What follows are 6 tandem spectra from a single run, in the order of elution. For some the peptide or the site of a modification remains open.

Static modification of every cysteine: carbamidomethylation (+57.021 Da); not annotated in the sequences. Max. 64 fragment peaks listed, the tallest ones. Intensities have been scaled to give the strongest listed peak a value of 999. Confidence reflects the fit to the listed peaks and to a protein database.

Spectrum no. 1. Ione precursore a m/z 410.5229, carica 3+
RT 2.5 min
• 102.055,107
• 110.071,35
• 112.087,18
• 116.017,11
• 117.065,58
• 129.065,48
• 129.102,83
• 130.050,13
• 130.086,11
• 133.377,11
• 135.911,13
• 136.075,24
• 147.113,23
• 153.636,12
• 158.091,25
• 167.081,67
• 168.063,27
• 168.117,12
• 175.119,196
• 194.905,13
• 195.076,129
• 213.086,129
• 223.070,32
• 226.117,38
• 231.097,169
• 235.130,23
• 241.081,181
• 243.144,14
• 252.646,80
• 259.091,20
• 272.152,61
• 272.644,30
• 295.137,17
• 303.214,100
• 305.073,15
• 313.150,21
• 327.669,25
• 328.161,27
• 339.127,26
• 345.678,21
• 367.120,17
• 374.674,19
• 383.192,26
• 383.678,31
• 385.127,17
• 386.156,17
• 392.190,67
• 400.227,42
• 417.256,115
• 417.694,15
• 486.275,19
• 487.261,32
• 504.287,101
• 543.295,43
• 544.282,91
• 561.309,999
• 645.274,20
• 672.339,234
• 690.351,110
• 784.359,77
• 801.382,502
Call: unknown

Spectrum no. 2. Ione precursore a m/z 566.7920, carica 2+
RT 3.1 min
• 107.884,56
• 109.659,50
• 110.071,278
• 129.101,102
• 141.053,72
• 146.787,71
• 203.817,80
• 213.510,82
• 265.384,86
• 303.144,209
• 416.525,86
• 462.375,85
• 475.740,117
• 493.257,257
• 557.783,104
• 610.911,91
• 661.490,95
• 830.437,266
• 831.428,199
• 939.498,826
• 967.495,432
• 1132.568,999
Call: no peptide assigned

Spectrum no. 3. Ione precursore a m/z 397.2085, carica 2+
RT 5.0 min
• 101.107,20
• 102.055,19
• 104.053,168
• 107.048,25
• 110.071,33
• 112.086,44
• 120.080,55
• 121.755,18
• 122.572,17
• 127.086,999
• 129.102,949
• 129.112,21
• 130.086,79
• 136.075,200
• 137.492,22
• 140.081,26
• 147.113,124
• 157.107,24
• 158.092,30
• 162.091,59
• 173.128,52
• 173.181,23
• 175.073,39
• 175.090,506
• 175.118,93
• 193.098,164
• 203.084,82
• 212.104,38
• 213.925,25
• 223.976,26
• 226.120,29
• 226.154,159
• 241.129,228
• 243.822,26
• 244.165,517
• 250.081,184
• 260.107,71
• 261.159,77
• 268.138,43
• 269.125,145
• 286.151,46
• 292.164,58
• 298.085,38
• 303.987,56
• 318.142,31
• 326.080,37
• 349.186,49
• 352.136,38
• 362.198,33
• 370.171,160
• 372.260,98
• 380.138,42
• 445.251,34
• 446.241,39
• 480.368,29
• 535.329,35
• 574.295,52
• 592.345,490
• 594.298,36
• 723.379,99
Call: no peptide assigned

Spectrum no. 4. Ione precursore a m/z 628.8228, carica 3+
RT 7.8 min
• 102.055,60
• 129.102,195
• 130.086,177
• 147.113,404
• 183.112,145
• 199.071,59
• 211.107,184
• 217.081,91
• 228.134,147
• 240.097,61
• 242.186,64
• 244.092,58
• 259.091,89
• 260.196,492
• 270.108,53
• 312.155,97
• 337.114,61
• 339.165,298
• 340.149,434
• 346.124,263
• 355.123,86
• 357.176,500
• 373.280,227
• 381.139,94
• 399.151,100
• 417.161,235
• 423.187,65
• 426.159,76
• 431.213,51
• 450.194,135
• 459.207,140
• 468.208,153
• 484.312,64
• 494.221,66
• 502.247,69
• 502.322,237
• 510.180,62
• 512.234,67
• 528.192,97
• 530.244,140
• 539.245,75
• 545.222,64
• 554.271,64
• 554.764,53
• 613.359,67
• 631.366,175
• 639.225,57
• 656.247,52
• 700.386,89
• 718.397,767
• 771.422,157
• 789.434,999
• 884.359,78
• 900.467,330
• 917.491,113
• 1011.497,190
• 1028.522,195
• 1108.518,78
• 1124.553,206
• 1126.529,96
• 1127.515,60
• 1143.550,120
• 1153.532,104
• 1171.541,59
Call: not identified

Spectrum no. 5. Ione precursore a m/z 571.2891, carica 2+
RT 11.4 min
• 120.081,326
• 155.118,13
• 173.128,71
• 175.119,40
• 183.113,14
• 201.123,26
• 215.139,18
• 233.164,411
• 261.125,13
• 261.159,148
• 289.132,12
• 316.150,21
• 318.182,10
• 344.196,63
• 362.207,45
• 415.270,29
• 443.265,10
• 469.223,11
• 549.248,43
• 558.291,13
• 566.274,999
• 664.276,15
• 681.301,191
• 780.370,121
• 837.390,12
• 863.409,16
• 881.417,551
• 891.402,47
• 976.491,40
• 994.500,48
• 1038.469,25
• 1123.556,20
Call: unknown

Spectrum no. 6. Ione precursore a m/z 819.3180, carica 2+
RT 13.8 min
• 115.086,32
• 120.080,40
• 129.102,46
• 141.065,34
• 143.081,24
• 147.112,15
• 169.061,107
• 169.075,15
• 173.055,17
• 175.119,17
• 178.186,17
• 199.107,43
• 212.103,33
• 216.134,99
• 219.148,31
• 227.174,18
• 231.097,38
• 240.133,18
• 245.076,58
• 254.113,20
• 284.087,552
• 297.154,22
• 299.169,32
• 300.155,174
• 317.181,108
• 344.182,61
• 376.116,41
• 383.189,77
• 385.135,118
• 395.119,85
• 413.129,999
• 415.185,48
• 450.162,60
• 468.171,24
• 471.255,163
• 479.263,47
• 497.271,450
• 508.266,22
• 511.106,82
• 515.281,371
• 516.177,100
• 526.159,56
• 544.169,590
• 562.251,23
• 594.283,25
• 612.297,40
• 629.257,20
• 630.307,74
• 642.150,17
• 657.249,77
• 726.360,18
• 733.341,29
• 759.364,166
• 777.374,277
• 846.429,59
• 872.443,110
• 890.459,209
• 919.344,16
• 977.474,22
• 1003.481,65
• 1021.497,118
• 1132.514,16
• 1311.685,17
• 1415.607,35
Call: unidentified

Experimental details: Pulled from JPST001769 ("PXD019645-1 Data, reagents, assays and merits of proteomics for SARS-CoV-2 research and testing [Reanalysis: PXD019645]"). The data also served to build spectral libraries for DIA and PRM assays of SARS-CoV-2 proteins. Enzymatic digestion was performed using trypsin. Measured on Orbitrap Fusion Lumos.